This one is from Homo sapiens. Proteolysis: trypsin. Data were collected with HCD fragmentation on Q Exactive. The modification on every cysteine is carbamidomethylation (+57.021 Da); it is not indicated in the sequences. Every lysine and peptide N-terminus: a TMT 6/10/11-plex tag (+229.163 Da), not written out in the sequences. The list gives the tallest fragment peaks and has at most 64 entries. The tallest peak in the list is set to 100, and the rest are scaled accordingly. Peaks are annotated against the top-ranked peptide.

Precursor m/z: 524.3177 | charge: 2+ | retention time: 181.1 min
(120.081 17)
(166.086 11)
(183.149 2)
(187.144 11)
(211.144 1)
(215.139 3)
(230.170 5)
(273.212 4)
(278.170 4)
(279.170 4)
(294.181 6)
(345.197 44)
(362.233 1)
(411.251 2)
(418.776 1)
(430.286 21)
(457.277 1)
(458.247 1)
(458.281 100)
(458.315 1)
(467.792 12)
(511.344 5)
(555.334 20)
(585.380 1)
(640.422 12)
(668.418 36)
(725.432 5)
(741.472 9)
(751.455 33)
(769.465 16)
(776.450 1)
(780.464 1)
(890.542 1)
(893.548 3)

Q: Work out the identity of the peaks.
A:
b2 458.281
b1 345.197
b4 668.418
b5-H2O 751.455
a2 430.286
b3 555.334
F immonium 120.081
b5 769.465
a4 640.422
y1 166.086
internal LT-CO 187.144
a5 741.472
intact tag 230.170
y2 279.170
internal LT 215.139
internal LP-CO 183.149
internal LP 211.144

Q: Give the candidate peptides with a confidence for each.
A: DLPLTLF
Confidence: very strong